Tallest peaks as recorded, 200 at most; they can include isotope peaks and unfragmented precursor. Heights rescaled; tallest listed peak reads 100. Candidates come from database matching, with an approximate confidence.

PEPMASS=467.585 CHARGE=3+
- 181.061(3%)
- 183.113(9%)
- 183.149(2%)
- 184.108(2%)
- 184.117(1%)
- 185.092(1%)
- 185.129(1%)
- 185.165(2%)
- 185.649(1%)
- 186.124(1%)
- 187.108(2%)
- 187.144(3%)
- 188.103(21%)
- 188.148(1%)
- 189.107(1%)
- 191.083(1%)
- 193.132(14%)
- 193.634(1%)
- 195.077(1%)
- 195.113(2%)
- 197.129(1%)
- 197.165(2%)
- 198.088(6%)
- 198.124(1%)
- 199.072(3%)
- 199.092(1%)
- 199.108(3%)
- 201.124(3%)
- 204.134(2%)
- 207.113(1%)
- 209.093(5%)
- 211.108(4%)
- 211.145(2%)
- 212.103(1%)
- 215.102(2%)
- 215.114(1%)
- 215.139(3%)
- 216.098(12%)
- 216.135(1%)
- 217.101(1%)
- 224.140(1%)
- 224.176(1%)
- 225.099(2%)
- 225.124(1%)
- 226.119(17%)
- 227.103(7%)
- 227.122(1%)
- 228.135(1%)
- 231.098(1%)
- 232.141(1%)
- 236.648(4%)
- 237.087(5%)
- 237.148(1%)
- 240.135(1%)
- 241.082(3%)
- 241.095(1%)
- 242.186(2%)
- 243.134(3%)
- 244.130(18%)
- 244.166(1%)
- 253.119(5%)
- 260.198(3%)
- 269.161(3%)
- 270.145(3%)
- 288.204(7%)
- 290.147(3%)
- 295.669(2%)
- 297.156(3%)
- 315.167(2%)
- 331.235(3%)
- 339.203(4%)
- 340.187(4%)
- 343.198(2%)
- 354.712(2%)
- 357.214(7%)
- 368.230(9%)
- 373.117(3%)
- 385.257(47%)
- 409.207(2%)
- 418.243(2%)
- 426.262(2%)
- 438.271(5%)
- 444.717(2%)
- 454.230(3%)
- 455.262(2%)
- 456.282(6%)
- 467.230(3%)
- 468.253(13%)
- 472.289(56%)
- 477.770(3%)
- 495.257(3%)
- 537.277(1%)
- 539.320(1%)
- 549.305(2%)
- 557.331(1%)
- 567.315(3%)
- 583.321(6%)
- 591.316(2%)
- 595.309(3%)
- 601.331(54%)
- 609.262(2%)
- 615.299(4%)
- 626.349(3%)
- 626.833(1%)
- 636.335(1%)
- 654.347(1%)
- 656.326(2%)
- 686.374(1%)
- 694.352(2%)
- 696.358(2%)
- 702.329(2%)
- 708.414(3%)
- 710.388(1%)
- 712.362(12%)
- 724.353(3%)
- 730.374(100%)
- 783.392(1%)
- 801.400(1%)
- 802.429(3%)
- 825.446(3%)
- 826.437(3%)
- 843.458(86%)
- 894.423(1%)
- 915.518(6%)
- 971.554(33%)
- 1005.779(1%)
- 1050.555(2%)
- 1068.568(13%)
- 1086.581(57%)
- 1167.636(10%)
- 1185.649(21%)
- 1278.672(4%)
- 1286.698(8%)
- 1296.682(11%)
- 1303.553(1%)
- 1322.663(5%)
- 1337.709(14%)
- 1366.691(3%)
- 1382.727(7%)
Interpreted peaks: y6 (730.374) | y7 (843.458) | y9 (1086.581) | y4 (472.289) | y5 (601.331) | y3 (385.257) | y8 (971.554) | y10 (1185.649) | a2 (188.103) | DK internal (244.130) | y3++ (193.132) | y9-H2O (1068.568) | y6-H2O (712.362) | b2 (216.098) | y10-H2O (1167.636) | y3-NH3 (368.230) | TV-H2O internal (183.113) | y11 (1286.698) | y2 (288.204) | DKL internal (357.214) | VDKL internal (456.282) | b2-H2O (198.088) | y5-H2O (583.321) | y4++ (236.648) | y7-H2O (825.446) | b3-H2O (297.156) | TV internal (201.124) | b2-NH3 (199.072) | y7-NH3 (826.437) | y8-NH3++ (477.770) | LE internal (243.134) | LE-CO internal (215.139) | PL-CO internal (183.149) | y4-NH3 (455.262) | VD-CO internal (187.108) | b3 (315.167) | VDK internal (343.198) | PL internal (211.145) | VD internal (215.102) | KL internal (242.186) | y4-NH3++ (228.135) | a2 isotope (189.107) | SP internal (185.092) | b7-NH3 (783.392) | LE-H2O internal (225.124) | b6-NH3 (654.347) | b2 isotope (217.101) | y3++ isotope (193.634) | DK-CO internal (216.135) | y4++ isotope (237.148) | TV-H2O internal isotope (184.117) | b2-H2O isotope (199.092)
Rank 1: NTVDKLEESPLR - 0.99
Mods: none
Calculated mass: 1399.7307 Da
Cleavages seen: 10 of 11
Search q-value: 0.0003
Precursor neutral mass: 1399.733 Da

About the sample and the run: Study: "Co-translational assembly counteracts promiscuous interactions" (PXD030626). Derived from Saccharomyces cerevisiae. Sample conditions: material: affinity pull-down eluate. Peptides were produced with trypsin as the protease. The data come from Orbitrap Fusion Lumos. The software merged each recognised isotope cluster into one peak at charge 1.